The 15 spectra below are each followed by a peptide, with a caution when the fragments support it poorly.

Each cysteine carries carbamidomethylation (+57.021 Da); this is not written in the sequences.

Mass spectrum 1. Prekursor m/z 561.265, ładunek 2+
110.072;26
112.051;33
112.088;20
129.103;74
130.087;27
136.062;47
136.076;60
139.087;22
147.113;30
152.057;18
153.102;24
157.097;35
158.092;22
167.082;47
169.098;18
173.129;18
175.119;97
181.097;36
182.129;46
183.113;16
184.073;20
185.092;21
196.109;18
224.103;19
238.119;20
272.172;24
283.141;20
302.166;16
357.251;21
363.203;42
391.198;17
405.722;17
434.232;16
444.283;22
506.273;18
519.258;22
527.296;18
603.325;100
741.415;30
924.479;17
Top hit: VGGS[Phospho]PAESPLK
Certainty: high
Close rivals: none
Chemical formula: C45H77N12O19P | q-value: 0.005
What each peak is:
110.072;26 unknown
112.051;33 unknown
112.088;20 unknown
129.103;74 a2
130.087;27 y1-17
136.062;47 unknown
136.076;60 unknown
139.087;22 b2-18
147.113;30 y1
152.057;18 unknown
153.102;24 unknown
157.097;35 b2
158.092;22 unknown
167.082;47 unknown
169.098;18 unknown
173.129;18 unknown
175.119;97 unknown
181.097;36 unknown
182.129;46 unknown
183.113;16 unknown
184.073;20 unknown
185.092;21 unknown
196.109;18 b3-18
224.103;19 unknown
238.119;20 unknown
272.172;24 unknown
283.141;20 b4-98
302.166;16 unknown
357.251;21 y3
363.203;42 unknown
391.198;17 unknown
405.722;17 y8-98^2
434.232;16 y9-98^2
444.283;22 y4
506.273;18 unknown
519.258;22 unknown
527.296;18 unknown
603.325;100 unknown
741.415;30 y7
924.479;17 y10-98

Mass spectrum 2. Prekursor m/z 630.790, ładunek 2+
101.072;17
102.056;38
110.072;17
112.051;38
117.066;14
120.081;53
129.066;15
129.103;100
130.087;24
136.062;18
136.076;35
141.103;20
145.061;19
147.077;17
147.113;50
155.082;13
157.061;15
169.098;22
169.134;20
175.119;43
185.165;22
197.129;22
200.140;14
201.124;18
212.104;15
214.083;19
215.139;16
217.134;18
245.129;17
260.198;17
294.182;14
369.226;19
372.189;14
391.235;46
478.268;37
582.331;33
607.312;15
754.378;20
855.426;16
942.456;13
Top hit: GSSSSTFESPFK
Certainty: high
Close rivals: none
Chemical formula: C55H81N13O21
What each peak is:
101.072;17 unknown
102.056;38 E immonium
110.072;17 unknown
112.051;38 unknown
117.066;14 a2
120.081;53 F immonium
129.066;15 unknown
129.103;100 y1-18
130.087;24 y1-17
136.062;18 unknown
136.076;35 unknown
141.103;20 unknown
145.061;19 b2
147.077;17 unknown
147.113;50 y1
155.082;13 unknown
157.061;15 unknown
169.098;22 unknown
169.134;20 unknown
175.119;43 unknown
185.165;22 unknown
197.129;22 unknown
200.140;14 unknown
201.124;18 unknown
212.104;15 unknown
214.083;19 b3-18
215.139;16 unknown
217.134;18 unknown
245.129;17 unknown
260.198;17 unknown
294.182;14 y2
369.226;19 unknown
372.189;14 unknown
391.235;46 y3
478.268;37 y4
582.331;33 unknown
607.312;15 y5
754.378;20 y6
855.426;16 y7
942.456;13 y8

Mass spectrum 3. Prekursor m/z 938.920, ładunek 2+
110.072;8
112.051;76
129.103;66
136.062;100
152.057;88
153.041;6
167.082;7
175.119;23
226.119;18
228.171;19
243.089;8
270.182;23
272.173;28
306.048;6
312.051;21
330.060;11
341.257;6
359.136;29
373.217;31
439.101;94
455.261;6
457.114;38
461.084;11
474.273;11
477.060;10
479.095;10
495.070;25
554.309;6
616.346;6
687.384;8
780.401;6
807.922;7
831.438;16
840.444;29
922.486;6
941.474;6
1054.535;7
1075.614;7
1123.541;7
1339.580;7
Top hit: VKLS[Phospho]ESGGPSS[Phospho]AAATPTR picked at isotope +1
Certainty: very low
Close rivals: VKLS[Phospho]ES[Phospho]GGPSSAAATPTR picked at isotope +1 (very low); VKLS[Phospho]ESGGPS[Phospho]SAAATPTR picked at isotope +1 (very low); VKLSES[Phospho]GGPSS[Phospho]AAATPTR picked at isotope +1 (very low)
Localization is not certain.
What each peak is under the best match:
110.072;8 unknown
112.051;76 unknown
129.103;66 unknown
136.062;100 unknown
152.057;88 unknown
153.041;6 unknown
167.082;7 unknown
175.119;23 y1
226.119;18 unknown
228.171;19 b2
243.089;8 unknown
270.182;23 unknown
272.173;28 unknown
306.048;6 unknown
312.051;21 unknown
330.060;11 unknown
341.257;6 b3
359.136;29 unknown
373.217;31 y3
439.101;94 unknown
455.261;6 unknown
457.114;38 unknown
461.084;11 unknown
474.273;11 y4
477.060;10 unknown
479.095;10 unknown
495.070;25 unknown
554.309;6 unknown
616.346;6 y6
687.384;8 y7
780.401;6 unknown
807.922;7 unknown
831.438;16 unknown
840.444;29 unknown
922.486;6 unknown
941.474;6 unknown
1054.535;7 y12-98
1075.614;7 unknown
1123.541;7 unknown
1339.580;7 unknown

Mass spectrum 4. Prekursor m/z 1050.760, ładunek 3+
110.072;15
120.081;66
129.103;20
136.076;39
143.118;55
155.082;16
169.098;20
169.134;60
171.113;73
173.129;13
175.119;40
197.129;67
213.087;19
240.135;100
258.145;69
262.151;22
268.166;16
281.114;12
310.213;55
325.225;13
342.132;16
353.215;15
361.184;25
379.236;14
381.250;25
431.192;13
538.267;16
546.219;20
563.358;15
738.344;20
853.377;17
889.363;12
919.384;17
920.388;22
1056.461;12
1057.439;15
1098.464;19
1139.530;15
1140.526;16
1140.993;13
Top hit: RFS[Phospho]EFAAAYNPDEEEDVNMDAEFESR picked at isotope +2
Certainty: fairly high
Close rivals: none
Chemical formula: C131H187N34O53PS | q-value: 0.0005
What each peak is:
110.072;15 unknown
120.081;66 F immonium
129.103;20 unknown
136.076;39 Y immonium
143.118;55 unknown
155.082;16 unknown
169.098;20 unknown
169.134;60 unknown
171.113;73 unknown
173.129;13 unknown
175.119;40 y1
197.129;67 unknown
213.087;19 unknown
240.135;100 unknown
258.145;69 unknown
262.151;22 y2
268.166;16 unknown
281.114;12 unknown
310.213;55 unknown
325.225;13 unknown
342.132;16 int PDE
353.215;15 unknown
361.184;25 unknown
379.236;14 unknown
381.250;25 unknown
431.192;13 unknown
538.267;16 y4
546.219;20 unknown
563.358;15 unknown
738.344;20 y6
853.377;17 y7
889.363;12 b7
919.384;17 unknown
920.388;22 unknown
1056.461;12 unknown
1057.439;15 unknown
1098.464;19 y9
1139.530;15 b10-98
1140.526;16 b10-98 isotope
1140.993;13 unknown

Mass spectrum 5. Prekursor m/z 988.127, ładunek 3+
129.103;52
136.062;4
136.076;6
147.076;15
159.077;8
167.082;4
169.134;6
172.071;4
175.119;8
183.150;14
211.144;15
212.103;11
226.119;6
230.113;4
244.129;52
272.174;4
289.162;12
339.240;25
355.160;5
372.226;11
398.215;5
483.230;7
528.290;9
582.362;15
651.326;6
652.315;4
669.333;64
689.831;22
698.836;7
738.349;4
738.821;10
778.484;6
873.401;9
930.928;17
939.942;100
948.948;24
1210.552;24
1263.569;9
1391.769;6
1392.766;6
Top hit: ASATDSANESESAAAKPQEAST[Phospho]PVPIKPQ
Certainty: low
Close rivals: ASATDSANESESAAAKPQEAS[Phospho]TPVPIKPQ (very low); ASATDS[Phospho]ANESESAAAKPQEASTPVPIKPQ (very low); ASATDSANESES[Phospho]AAAKPQEASTPVPIKPQ (very low)
Localization is not certain.
What each peak is under the best match:
129.103;52 unknown
136.062;4 unknown
136.076;6 unknown
147.076;15 y1
159.077;8 b2
167.082;4 unknown
169.134;6 unknown
172.071;4 unknown
175.119;8 unknown
183.150;14 unknown
211.144;15 unknown
212.103;11 b3-18
226.119;6 y2-18
230.113;4 b3
244.129;52 y2
272.174;4 unknown
289.162;12 unknown
339.240;25 unknown
355.160;5 unknown
372.226;11 y3
398.215;5 unknown
483.230;7 unknown
528.290;9 unknown
582.362;15 y5
651.326;6 unknown
652.315;4 unknown
669.333;64 unknown
689.831;22 unknown
698.836;7 unknown
738.349;4 unknown
738.821;10 unknown
778.484;6 y7
873.401;9 unknown
930.928;17 unknown
939.942;100 unknown
948.948;24 unknown
1210.552;24 unknown
1263.569;9 unknown
1391.769;6 unknown
1392.766;6 unknown

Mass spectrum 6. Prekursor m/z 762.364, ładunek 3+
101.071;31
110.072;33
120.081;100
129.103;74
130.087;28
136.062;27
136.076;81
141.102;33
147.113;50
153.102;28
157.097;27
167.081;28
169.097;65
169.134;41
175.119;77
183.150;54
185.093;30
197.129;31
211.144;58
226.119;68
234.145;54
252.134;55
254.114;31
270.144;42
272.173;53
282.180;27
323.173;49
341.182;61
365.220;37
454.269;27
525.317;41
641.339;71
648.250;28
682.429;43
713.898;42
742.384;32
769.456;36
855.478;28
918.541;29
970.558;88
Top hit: RSTGAS[Phospho]PVQSDVYITPQSPGR picked at isotope +2
Certainty: low
Close rivals: none
What each peak is:
101.071;31 Q immonium
110.072;33 unknown
120.081;100 unknown
129.103;74 unknown
130.087;28 unknown
136.062;27 unknown
136.076;81 Y immonium
141.102;33 unknown
147.113;50 unknown
153.102;28 unknown
157.097;27 unknown
167.081;28 unknown
169.097;65 unknown
169.134;41 unknown
175.119;77 y1
183.150;54 unknown
185.093;30 unknown
197.129;31 unknown
211.144;58 unknown
226.119;68 unknown
234.145;54 unknown
252.134;55 unknown
254.114;31 unknown
270.144;42 unknown
272.173;53 unknown
282.180;27 unknown
323.173;49 unknown
341.182;61 unknown
365.220;37 unknown
454.269;27 unknown
525.317;41 unknown
641.339;71 y6
648.250;28 unknown
682.429;43 unknown
713.898;42 unknown
742.384;32 y7
769.456;36 unknown
855.478;28 y8
918.541;29 unknown
970.558;88 unknown

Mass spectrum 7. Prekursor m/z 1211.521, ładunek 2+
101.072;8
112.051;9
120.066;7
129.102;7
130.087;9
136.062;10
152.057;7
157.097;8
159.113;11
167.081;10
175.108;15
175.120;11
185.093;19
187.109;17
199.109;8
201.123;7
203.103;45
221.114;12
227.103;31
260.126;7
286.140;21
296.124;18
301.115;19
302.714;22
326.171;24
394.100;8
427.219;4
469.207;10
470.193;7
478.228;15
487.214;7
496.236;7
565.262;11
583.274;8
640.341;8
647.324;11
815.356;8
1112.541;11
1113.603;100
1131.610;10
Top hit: SVANDLNGNDAVSYSTS[Phospho]PEVTTT
Certainty: low
Close rivals: SVANDLNGNDAVSYST[Phospho]SPEVTTT (very low); SVANDLNGNDAVSYS[Phospho]TSPEVTTT (very low); SVANDLNGNDAVS[Phospho]YSTSPEVTTT (very low)
Localization is not certain.
What each peak is under the best match:
101.072;8 unknown
112.051;9 unknown
120.066;7 y1
129.102;7 unknown
130.087;9 unknown
136.062;10 unknown
152.057;7 unknown
157.097;8 unknown
159.113;11 a2
167.081;10 unknown
175.108;15 unknown
175.120;11 unknown
185.093;19 unknown
187.109;17 b2
199.109;8 unknown
201.123;7 unknown
203.103;45 y2-18
221.114;12 y2
227.103;31 unknown
260.126;7 unknown
286.140;21 int DAV
296.124;18 unknown
301.115;19 int AND
302.714;22 unknown
326.171;24 int PEV
394.100;8 int S[Phospho]PE
427.219;4 int PEVT
469.207;10 b5-18
470.193;7 b5-17
478.228;15 unknown
487.214;7 b5
496.236;7 unknown
565.262;11 unknown
583.274;8 b6-17
640.341;8 unknown
647.324;11 y6
815.356;8 unknown
1112.541;11 unknown
1113.603;100 unknown
1131.610;10 unknown

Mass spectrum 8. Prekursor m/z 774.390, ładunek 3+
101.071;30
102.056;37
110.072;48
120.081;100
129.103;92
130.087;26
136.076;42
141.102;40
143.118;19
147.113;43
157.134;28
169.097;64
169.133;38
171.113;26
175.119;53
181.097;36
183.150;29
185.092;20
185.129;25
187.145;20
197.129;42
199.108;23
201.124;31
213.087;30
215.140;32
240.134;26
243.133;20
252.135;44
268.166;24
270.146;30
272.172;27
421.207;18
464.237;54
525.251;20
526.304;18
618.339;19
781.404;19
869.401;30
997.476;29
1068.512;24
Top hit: RTHS[Phospho]PPIPTAIASEYFQAPR picked at isotope +2
Certainty: medium
Close rivals: RT[Phospho]HSPPIPTAIASEYFQAPR picked at isotope +2 (very low)
Localization is not certain.
What each peak is under the best match:
101.071;30 Q immonium
102.056;37 E immonium
110.072;48 H immonium
120.081;100 F immonium
129.103;92 unknown
130.087;26 unknown
136.076;42 Y immonium
141.102;40 unknown
143.118;19 unknown
147.113;43 unknown
157.134;28 unknown
169.097;64 unknown
169.133;38 unknown
171.113;26 unknown
175.119;53 y1
181.097;36 unknown
183.150;29 unknown
185.092;20 unknown
185.129;25 unknown
187.145;20 unknown
197.129;42 unknown
199.108;23 unknown
201.124;31 unknown
213.087;30 unknown
215.140;32 unknown
240.134;26 unknown
243.133;20 unknown
252.135;44 int PTA-18
268.166;24 unknown
270.146;30 int PTA
272.172;27 y2
421.207;18 unknown
464.237;54 b4-98
525.251;20 b9-18^2
526.304;18 unknown
618.339;19 y5
781.404;19 y6
869.401;30 b7
997.476;29 y8
1068.512;24 y9

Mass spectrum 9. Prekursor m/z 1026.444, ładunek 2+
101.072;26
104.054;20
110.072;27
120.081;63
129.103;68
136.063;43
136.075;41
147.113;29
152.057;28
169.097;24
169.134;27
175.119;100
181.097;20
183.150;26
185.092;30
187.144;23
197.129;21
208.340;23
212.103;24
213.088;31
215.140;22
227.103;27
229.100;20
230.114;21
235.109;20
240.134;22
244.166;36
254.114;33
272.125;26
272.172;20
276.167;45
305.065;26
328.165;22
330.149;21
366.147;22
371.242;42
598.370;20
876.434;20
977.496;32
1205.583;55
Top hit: TSTFPMT[Phospho]PMTAGYGPGQAR picked at isotope +1
Certainty: very low
Close rivals: TST[Phospho]FPMTPMTAGYGPGQAR picked at isotope +1 (very low); T[Phospho]STFPMTPMTAGYGPGQAR picked at isotope +1 (very low); TS[Phospho]TFPMTPMTAGYGPGQAR picked at isotope +1 (very low)
Localization is not certain.
What each peak is under the best match:
101.072;26 Q immonium
104.054;20 M immonium
110.072;27 unknown
120.081;63 F immonium
129.103;68 unknown
136.063;43 unknown
136.075;41 Y immonium
147.113;29 unknown
152.057;28 unknown
169.097;24 unknown
169.134;27 unknown
175.119;100 y1
181.097;20 unknown
183.150;26 unknown
185.092;30 unknown
187.144;23 unknown
197.129;21 unknown
208.340;23 unknown
212.103;24 int GPG
213.088;31 unknown
215.140;22 unknown
227.103;27 unknown
229.100;20 unknown
230.114;21 int TAG
235.109;20 unknown
240.134;22 unknown
244.166;36 unknown
254.114;33 unknown
272.125;26 b3-18
272.172;20 unknown
276.167;45 unknown
305.065;26 unknown
328.165;22 unknown
330.149;21 int PMT
366.147;22 unknown
371.242;42 unknown
598.370;20 unknown
876.434;20 y9
977.496;32 y10
1205.583;55 y12

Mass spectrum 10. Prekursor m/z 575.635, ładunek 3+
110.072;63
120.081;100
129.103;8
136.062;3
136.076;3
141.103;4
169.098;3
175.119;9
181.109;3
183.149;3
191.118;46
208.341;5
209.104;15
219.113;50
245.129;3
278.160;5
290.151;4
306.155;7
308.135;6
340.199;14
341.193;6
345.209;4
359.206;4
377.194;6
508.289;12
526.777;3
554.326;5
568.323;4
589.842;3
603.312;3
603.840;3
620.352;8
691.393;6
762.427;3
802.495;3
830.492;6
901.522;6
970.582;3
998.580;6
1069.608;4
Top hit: unknown

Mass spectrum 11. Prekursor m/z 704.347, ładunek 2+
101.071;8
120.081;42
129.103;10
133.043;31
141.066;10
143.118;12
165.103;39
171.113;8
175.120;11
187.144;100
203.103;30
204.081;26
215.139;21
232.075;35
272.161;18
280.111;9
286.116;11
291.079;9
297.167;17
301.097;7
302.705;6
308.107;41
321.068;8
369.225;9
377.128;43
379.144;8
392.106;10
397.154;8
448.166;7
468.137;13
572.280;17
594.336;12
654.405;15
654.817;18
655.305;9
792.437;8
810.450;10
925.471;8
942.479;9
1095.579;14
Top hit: TIGLDSS[Phospho]PVRVPS
Certainty: low
Close rivals: TIGLDS[Phospho]SPVRVPS (low)
Localization is not certain.
What each peak is under the best match:
101.071;8 unknown
120.081;42 unknown
129.103;10 unknown
133.043;31 unknown
141.066;10 unknown
143.118;12 unknown
165.103;39 unknown
171.113;8 unknown
175.120;11 unknown
187.144;100 a2
203.103;30 y2
204.081;26 unknown
215.139;21 b2
232.075;35 unknown
272.161;18 b3
280.111;9 unknown
286.116;11 unknown
291.079;9 unknown
297.167;17 unknown
301.097;7 unknown
302.705;6 unknown
308.107;41 unknown
321.068;8 unknown
369.225;9 unknown
377.128;43 unknown
379.144;8 unknown
392.106;10 unknown
397.154;8 unknown
448.166;7 unknown
468.137;13 unknown
572.280;17 unknown
594.336;12 unknown
654.405;15 y6
654.817;18 unknown
655.305;9 unknown
792.437;8 unknown
810.450;10 y8-98
925.471;8 y9-98
942.479;9 unknown
1095.579;14 y11-98

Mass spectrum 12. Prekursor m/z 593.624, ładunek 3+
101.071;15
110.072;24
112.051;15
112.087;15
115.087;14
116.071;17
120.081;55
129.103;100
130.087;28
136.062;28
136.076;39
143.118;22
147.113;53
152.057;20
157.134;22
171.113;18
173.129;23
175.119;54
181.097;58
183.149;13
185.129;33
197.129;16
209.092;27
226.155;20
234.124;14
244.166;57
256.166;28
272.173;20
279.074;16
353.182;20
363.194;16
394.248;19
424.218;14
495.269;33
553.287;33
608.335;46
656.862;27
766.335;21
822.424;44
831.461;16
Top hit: ST[Phospho]PTPPPAKPTAPSHGR
Certainty: low
Close rivals: STPT[Phospho]PPPAKPTAPSHGR (very low); S[Phospho]TPTPPPAKPTAPSHGR (very low)
Localization is not certain.
What each peak is under the best match:
101.071;15 unknown
110.072;24 H immonium
112.051;15 unknown
112.087;15 R-17 immonium
115.087;14 unknown
116.071;17 unknown
120.081;55 unknown
129.103;100 unknown
130.087;28 unknown
136.062;28 unknown
136.076;39 unknown
143.118;22 unknown
147.113;53 unknown
152.057;20 unknown
157.134;22 unknown
171.113;18 unknown
173.129;23 unknown
175.119;54 y1
181.097;58 unknown
183.149;13 unknown
185.129;33 unknown
197.129;16 unknown
209.092;27 unknown
226.155;20 unknown
234.124;14 unknown
244.166;57 unknown
256.166;28 unknown
272.173;20 unknown
279.074;16 unknown
353.182;20 unknown
363.194;16 unknown
394.248;19 int PPAK
424.218;14 unknown
495.269;33 unknown
553.287;33 y5
608.335;46 y12^2
656.862;27 y13^2
766.335;21 unknown
822.424;44 y8
831.461;16 unknown

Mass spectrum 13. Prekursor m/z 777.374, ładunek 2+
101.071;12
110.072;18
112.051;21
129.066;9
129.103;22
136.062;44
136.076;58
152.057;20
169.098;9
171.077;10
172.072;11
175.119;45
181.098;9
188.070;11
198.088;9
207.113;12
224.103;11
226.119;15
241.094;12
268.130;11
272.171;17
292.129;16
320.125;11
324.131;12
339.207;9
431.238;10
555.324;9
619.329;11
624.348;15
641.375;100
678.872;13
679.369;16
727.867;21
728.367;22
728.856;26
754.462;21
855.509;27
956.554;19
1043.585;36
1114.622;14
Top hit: GNS[Phospho]TASTTLPIQQR
Certainty: medium
Close rivals: GNST[Phospho]ASTTLPIQQR (very low)
Localization is not certain.
What each peak is under the best match:
101.071;12 Q immonium
110.072;18 unknown
112.051;21 unknown
129.066;9 unknown
129.103;22 unknown
136.062;44 unknown
136.076;58 unknown
152.057;20 unknown
169.098;9 unknown
171.077;10 unknown
172.072;11 b2
175.119;45 y1
181.098;9 unknown
188.070;11 unknown
198.088;9 unknown
207.113;12 unknown
224.103;11 unknown
226.119;15 unknown
241.094;12 b3-98
268.130;11 unknown
272.171;17 unknown
292.129;16 unknown
320.125;11 unknown
324.131;12 unknown
339.207;9 unknown
431.238;10 y3
555.324;9 unknown
619.329;11 unknown
624.348;15 y5-17
641.375;100 y5
678.872;13 unknown
679.369;16 unknown
727.867;21 unknown
728.367;22 unknown
728.856;26 unknown
754.462;21 y6
855.509;27 y7
956.554;19 y8
1043.585;36 y9
1114.622;14 y10

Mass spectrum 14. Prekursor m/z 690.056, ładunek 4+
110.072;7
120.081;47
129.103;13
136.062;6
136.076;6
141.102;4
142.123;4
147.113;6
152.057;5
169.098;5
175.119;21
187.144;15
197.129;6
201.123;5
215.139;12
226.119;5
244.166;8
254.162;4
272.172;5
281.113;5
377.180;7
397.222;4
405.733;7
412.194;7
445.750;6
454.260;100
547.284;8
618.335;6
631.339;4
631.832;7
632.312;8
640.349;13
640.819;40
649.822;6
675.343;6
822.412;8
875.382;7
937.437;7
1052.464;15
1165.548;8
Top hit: none found

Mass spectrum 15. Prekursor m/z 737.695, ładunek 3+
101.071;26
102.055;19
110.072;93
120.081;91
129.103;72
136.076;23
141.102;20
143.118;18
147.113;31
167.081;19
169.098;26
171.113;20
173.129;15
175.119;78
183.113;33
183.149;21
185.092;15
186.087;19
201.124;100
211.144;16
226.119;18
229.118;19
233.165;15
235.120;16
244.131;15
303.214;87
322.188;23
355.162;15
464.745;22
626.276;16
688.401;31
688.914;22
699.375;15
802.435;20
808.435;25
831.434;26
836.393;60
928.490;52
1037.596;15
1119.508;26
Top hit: EVSGISLDKTAT[Phospho]PPATSGDKR picked at isotope +1
Certainty: low
Close rivals: EVSGIS[Phospho]LDKTATPPATSGDKR picked at isotope +1 (very low); EVS[Phospho]GISLDKTATPPATSGDKR picked at isotope +1 (very low); EVSGISLDKT[Phospho]ATPPATSGDKR picked at isotope +1 (very low)
Localization is not certain.
What each peak is under the best match:
101.071;26 unknown
102.055;19 a1
110.072;93 unknown
120.081;91 unknown
129.103;72 unknown
136.076;23 unknown
141.102;20 unknown
143.118;18 unknown
147.113;31 unknown
167.081;19 unknown
169.098;26 unknown
171.113;20 unknown
173.129;15 unknown
175.119;78 y1
183.113;33 unknown
183.149;21 unknown
185.092;15 unknown
186.087;19 unknown
201.124;100 a2
211.144;16 unknown
226.119;18 int VSG-18
229.118;19 b2
233.165;15 unknown
235.120;16 unknown
244.131;15 int VSG
303.214;87 y2
322.188;23 unknown
355.162;15 b4-18
464.745;22 y9^2
626.276;16 unknown
688.401;31 unknown
688.914;22 unknown
699.375;15 unknown
802.435;20 unknown
808.435;25 unknown
831.434;26 y8
836.393;60 unknown
928.490;52 y9
1037.596;15 unknown
1119.508;26 unknown

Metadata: The sample derives from Neurospora crassa. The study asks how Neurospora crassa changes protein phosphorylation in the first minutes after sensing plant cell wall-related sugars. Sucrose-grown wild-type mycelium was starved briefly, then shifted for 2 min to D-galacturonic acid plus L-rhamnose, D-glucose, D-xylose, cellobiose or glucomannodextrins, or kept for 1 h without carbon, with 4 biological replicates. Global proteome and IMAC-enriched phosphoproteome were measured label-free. Protein digestion was performed with trypsin. Analysis was carried out on Q Exactive.